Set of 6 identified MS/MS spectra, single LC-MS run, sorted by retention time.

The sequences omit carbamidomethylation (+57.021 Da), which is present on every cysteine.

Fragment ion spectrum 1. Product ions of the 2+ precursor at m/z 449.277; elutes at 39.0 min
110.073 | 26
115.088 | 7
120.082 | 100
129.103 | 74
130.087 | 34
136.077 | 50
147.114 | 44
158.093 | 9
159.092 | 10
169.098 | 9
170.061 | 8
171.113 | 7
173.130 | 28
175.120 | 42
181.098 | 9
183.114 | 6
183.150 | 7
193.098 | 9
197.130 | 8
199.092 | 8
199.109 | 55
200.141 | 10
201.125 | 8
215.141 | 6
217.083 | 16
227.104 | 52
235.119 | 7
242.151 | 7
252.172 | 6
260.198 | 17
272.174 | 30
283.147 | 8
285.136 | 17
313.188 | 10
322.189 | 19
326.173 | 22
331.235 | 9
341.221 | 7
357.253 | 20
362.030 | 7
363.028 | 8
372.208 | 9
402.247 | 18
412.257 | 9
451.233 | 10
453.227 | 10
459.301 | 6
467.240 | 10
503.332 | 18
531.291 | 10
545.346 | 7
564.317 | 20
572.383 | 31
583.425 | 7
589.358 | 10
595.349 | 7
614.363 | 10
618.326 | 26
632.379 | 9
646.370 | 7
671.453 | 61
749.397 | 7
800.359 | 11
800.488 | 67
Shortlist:
  PEVLQALK (0.99)
Formula: C41H72N10O12
Ions assigned:
129.10,y1-H2O
130.09,y1-NH3
147.11,y1
199.11,a2
227.10,b2
260.20,y2
313.19,LQA internal
326.17,b3
331.24,y3
341.22,VLQ internal
412.26,VLQA internal
459.30,y4
572.38,y5
671.45,y6
800.49,y7

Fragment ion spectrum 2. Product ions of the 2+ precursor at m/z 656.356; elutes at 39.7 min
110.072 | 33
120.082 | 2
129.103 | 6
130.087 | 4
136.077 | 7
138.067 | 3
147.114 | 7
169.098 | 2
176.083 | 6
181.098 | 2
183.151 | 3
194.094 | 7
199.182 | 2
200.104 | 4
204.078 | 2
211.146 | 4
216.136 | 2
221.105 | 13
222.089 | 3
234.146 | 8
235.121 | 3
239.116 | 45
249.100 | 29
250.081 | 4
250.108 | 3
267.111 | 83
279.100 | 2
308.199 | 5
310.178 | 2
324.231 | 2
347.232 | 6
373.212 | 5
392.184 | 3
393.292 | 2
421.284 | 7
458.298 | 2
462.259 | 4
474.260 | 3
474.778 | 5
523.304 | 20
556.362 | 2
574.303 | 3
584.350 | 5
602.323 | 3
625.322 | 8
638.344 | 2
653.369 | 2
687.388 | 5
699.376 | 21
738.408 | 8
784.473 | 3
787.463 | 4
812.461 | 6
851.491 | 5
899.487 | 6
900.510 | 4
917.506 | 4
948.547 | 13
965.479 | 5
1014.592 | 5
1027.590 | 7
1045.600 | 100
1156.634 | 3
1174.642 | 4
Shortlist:
  HEPPLLYDLSK (0.99)
Formula: C61H94N14O18
Ions assigned:
110.07,imm. H
129.10,y1-H2O
130.09,y1-NH3
136.08,imm. Y
147.11,y1
183.15,PL-CO internal
211.15,PL internal
216.14,y2-H2O
234.15,y2
239.12,a2
249.10,b2-H2O
267.11,b2
279.10,YD internal
308.20,PPL internal
324.23,PLL internal
347.23,y3
392.18,LYD internal
421.28,PPLL internal
462.26,y4
474.78,y8^2
523.30,y9^2
574.30,b5
584.35,PPLLY internal
602.32,PLLYD internal
625.32,y5
687.39,b6
699.38,PPLLYD internal
738.41,y6
851.49,y7
948.55,y8
965.48,b8
1027.59,y9-H2O
1045.60,y9
1156.63,y10-H2O
1174.64,y10

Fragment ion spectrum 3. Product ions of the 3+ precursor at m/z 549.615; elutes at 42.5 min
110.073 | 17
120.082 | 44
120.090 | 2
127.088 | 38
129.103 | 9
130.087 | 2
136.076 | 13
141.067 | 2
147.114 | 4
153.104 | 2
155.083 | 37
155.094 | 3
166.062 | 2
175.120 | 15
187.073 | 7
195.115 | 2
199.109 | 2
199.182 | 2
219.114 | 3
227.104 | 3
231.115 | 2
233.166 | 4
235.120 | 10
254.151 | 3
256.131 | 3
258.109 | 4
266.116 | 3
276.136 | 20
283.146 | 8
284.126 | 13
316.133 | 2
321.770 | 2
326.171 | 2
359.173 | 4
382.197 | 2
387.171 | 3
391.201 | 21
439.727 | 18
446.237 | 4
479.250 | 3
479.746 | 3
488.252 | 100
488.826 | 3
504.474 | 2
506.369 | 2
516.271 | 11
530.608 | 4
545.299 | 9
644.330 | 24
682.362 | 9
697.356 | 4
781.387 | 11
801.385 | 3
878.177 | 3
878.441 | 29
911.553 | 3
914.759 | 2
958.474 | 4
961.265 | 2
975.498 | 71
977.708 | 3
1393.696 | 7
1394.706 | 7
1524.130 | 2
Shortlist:
  GPEGAFLPPHQGFHR (0.99)
Formula: C76H107N23O19
Ions assigned:
110.07,imm. H
120.08,imm. F
127.09,a2
155.08,b2
175.12,y1
187.07,EG internal
195.12,PP internal
199.11,PE-CO internal
219.11,AF internal
227.10,PE internal
235.12,PH internal
256.13,a3
258.11,EGA internal
266.12,b3-H2O
276.14,GAF internal
284.13,b3
391.20,y6^2
439.73,y7^2
488.25,y8^2
516.27,y4
530.61,y14^3
644.33,y5
682.36,y12^2
781.39,y6
878.44,y7
958.47,y8-NH3
975.50,y8

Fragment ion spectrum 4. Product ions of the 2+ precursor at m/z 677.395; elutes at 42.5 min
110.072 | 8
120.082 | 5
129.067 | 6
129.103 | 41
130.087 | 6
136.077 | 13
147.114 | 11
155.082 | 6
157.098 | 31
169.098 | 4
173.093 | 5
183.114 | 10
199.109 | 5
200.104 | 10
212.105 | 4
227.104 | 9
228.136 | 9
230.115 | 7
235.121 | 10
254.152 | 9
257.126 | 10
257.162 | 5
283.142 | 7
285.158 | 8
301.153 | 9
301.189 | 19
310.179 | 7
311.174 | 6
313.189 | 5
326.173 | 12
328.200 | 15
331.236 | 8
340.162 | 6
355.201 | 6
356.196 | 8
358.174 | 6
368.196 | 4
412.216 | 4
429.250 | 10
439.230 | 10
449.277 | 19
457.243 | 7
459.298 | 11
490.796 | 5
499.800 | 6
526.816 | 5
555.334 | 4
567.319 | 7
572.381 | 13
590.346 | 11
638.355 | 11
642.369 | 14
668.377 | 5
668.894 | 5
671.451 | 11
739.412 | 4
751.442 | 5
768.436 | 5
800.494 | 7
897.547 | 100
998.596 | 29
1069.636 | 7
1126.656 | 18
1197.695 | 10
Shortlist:
  GVAGATPEVLQALK (0.99)
Formula: C60H104N16O19
Ions assigned:
129.07,AG internal
129.10,a2
130.09,y1-NH3
147.11,y1
155.08,AT-H2O internal
157.10,b2
173.09,AT internal
199.11,TP internal
200.10,QA internal
212.11,GAT-H2O internal
227.10,PE internal
228.14,b3
230.12,GAT internal
257.16,a4
285.16,b4
301.15,AGAT internal
313.19,LQA internal
326.17,PEV internal
328.20,a5
331.24,y3
356.20,b5
429.25,a6
439.23,b6-H2O
449.28,y8^2
457.24,b6
459.30,y4
490.80,y9-H2O^2
499.80,y9^2
567.32,PEVLQ internal
572.38,y5
590.35,y12-H2O^2
638.36,PEVLQA internal
671.45,y6
800.49,y7
897.55,y8
998.60,y9
1069.64,y10
1126.66,y11
1197.70,y12

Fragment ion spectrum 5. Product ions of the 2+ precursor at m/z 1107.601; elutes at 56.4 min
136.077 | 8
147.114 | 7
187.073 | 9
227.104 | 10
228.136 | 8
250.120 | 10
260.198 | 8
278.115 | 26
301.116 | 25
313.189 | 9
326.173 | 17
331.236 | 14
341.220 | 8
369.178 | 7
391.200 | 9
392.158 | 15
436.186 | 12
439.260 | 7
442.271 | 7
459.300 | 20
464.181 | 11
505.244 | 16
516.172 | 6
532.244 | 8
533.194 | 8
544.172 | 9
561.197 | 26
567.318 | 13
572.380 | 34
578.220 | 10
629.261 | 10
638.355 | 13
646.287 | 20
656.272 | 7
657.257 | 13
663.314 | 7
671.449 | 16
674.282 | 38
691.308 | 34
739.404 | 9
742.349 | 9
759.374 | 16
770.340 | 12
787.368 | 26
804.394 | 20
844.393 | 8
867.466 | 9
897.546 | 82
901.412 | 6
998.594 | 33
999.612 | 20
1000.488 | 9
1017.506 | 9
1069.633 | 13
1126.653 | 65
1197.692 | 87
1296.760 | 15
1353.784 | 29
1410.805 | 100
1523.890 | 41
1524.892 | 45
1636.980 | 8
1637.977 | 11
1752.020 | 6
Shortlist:
  GENYNLLGGVAGATPEVLQALK (0.99)
Formula: C98H160N26O32
Ions assigned:
136.08,imm. Y
147.11,y1
187.07,b2
227.10,PE internal
228.14,NL internal
250.12,NY-CO internal
260.20,y2
278.12,NY internal
301.12,b3
313.19,LQA internal
326.17,PEV internal
331.24,y3
341.22,NLL internal
391.20,YNL internal
392.16,NYN internal
436.19,a4
439.26,PEVL internal
442.27,y4-NH3
459.30,y4
464.18,b4
505.24,NYNL internal
561.20,b5-NH3
567.32,PEVLQ internal
572.38,y5
578.22,b5
638.36,PEVLQA internal
663.31,a6
671.45,y6
674.28,b6-NH3
691.31,b6
787.37,b7-NH3
804.39,b7
844.39,b8-NH3
897.55,y8
901.41,b9-NH3
998.59,y9
1000.49,b10-NH3
1017.51,b10
1069.63,y10
1126.65,y11
1197.69,y12
1296.76,y13
1353.78,y14
1410.81,y15
1523.89,y16
1524.89,y16+i
1636.98,y17
1637.98,y17+i

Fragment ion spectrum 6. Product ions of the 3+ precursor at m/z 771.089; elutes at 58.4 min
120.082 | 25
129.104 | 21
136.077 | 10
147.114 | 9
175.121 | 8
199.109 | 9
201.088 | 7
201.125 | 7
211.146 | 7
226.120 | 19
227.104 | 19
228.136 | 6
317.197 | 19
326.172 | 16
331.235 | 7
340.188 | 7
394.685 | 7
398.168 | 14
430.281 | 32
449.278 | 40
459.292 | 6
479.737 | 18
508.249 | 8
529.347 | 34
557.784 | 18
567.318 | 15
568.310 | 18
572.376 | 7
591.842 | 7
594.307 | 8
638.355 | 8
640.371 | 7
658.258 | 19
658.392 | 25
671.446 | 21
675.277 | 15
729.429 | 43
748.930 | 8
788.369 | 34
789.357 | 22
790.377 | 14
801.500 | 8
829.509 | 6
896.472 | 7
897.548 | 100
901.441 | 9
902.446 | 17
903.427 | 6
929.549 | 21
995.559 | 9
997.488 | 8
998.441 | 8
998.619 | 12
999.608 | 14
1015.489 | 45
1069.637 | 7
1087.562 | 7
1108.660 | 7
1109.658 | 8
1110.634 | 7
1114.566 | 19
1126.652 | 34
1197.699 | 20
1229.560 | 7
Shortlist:
  PGENYNLLGGVAGATPEVLQALK (0.99)
Formula: C103H167N27O33
Ions assigned:
129.10,y1-H2O
136.08,imm. Y
147.11,y1
199.11,TP internal
227.10,PE internal
228.14,NL internal
326.17,PEV internal
331.24,y3
398.17,b4
449.28,y8^2
459.29,y4
567.32,PEVLQ internal
572.38,y5
638.36,PEVLQA internal
640.37,y13-NH3^2
658.26,b6-NH3
671.45,y6
675.28,b6
788.37,b7
897.55,y8
901.44,b8
997.49,b10-H2O
998.44,b10-NH3
1015.49,b10
1069.64,y10
1108.66,y11-H2O
1109.66,y11-H2O+i
1114.57,b11
1126.65,y11
1197.70,y12

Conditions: Sample: Homo sapiens. Precursor fragmentation: HCD.